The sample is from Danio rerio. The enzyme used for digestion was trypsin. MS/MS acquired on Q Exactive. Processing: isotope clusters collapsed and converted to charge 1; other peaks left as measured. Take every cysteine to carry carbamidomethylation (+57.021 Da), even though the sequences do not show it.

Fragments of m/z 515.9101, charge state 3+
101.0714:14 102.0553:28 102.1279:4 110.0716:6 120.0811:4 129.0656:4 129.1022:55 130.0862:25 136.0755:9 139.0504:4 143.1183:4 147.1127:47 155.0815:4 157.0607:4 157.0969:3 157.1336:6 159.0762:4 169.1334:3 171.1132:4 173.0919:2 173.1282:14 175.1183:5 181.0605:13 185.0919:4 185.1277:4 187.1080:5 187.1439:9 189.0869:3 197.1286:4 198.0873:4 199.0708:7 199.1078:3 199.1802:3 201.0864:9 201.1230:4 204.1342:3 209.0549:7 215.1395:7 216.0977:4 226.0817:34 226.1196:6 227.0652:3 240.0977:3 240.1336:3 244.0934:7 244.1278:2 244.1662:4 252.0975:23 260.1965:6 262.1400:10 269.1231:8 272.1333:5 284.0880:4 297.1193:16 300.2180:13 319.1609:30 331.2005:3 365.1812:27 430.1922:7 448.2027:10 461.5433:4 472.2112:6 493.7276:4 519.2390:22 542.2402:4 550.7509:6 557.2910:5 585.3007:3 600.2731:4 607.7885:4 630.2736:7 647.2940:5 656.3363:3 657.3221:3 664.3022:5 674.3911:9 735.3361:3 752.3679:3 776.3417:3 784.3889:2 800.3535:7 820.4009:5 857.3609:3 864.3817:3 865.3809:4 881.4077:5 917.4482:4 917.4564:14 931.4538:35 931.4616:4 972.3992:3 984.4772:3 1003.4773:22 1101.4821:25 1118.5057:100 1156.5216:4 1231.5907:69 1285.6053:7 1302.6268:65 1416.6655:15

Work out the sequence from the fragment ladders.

Precursor neutral mass is 1544.708 Da (m/z 515.9101, charge state 3+).

The y series is read from the C-terminus and starts from water plus a proton (19.018):
y1 147.1127: +128.0949 = K
y2 262.1400: +115.0273 = D
y3 319.1609: +57.0209 = G
y4 448.2027: +129.0418 = E
y5 519.2390: +71.0363 = A
y6 647.2940: +128.0550 = Q
y7 776.3417: +129.0477 = E
y9 1003.4773: +227.1356 = a mass that would fit A + R, or L/I + N, or Q + V
y10 1118.5057: +115.0284 = D
y11 1231.5907: +113.0850 = L/I
y12 1302.6268: +71.0361 = A
y13 1416.6655: +114.0387 = N
Subtracting the last y ion from MH+: 129.05 = E

Result: ENALD{227.1356}EQAEGDK, incomplete where a mass is shown. Each L may be isoleucine.

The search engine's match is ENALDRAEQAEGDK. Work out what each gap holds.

227.1356 = RA (calculated 227.138)
Its calculated mass is 1544.707 Da, and the precursor gives 1544.708.

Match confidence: 0.99
Interpreted peaks:
ion	m/z
y1+ +K	147.1127
y2+ +D	262.1400
y3+ +G	319.1609
y4+ +E	448.2027
y5+ +A	519.2390
y6+ +Q	647.2940
y7+ +E	776.3417
y9+ +RA	1003.4773
y10+ +D	1118.5057
y11+ +L	1231.5907
y12+ +A	1302.6268
y13+ +N	1416.6655
b2+ +EN	244.0934
y1-H2O+	129.1022
y1-NH3+	130.0862
y2-H2O+	244.1278
y4-H2O+	430.1922
y6-NH3+	630.2736
y9-NH3++	493.7276
y10-NH3+	1101.4821
y10-H2O++	550.7509
y11-NH3++	607.7885
y12-NH3+	1285.6053
b2-H2O+	226.0817
b2-NH3+	227.0652
b3-H2O+	297.1193
b7-H2O+	752.3679
b8-H2O+	881.4077
a1+	102.0553
a2+	216.0977
int. AL-CO	157.1336
int. AE-CO	173.0919
int. AL	185.1277
int. AE	201.0864
int. DR	272.1333
int. DRAE	472.2112
imm Q	101.0714